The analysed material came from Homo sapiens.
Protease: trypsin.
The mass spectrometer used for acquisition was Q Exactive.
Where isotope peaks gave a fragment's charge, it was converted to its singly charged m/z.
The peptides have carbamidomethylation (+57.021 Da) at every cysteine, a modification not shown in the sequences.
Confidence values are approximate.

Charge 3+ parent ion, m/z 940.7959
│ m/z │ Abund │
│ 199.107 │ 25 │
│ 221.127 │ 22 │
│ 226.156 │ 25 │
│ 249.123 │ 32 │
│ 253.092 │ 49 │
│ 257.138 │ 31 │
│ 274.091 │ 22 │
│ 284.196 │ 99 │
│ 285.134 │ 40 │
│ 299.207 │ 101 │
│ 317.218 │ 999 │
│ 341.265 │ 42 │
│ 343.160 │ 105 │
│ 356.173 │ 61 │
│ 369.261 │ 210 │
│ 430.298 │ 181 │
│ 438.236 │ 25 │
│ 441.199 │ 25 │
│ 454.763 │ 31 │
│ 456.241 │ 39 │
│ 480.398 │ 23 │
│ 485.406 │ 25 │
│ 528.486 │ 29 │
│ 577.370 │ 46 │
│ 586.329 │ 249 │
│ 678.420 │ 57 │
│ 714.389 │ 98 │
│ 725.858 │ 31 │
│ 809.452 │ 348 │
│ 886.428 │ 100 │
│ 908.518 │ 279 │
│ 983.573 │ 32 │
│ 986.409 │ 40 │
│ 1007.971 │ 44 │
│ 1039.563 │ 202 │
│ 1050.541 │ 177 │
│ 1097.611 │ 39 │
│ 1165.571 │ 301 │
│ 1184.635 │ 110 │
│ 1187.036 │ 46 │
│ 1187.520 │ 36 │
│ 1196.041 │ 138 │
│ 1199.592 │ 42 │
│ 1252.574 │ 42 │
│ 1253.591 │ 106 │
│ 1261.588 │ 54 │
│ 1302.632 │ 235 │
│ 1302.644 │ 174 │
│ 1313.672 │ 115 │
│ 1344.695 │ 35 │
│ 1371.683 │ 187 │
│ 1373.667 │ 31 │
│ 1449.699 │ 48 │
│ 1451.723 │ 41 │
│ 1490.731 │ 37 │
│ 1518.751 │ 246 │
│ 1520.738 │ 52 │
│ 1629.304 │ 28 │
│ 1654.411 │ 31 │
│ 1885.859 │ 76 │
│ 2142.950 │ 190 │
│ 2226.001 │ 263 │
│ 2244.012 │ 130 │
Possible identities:
#1 LVRPEVDVMCTAFHDNEETFLK[Acetyl]K | highly likely
Modifications: acetylation on K22
Calculated monoisotopic mass: 2819.3622 Da
Cleavages seen: 15 of 22
Protein match: Albumin (ALB, P02768)
Location: 139-161
Organism: Homo sapiens
Observed mass: 2819.366 Da
Labelled peaks: 317.218 = y2 | 430.298 = y3 | 577.370 = y4 | 678.420 = y5 | 1050.541 = y8 | 1165.571 = y9 | 1302.632 = y10 | 1449.699 = y11 | 1520.738 = y12 | 2226.001 = y18 | 369.261 = b3 | 809.452 = b7 | 908.518 = b8 | 454.763 = b8^2 | 1039.563 = b9 | 1199.592 = b10 | 1371.683 = b12 | 1518.751 = b13 | 2142.950 = b18 | 2244.012 = b19 | 1196.041 = b20^2 | 1252.574 = b21^2 | 299.207 = y2-18 | 1187.036 = b20-18^2 | 1187.520 = b20-17^2 | 341.265 = a3 | 221.127 = int. TF-28 | 249.123 = int. TF | 253.092 = int. HD | 257.138 = int. FH-28 | 284.196 = int. LK[Acetyl] | 285.134 = int. FH | 356.173 = int. AFH | 441.199 = int. PEVD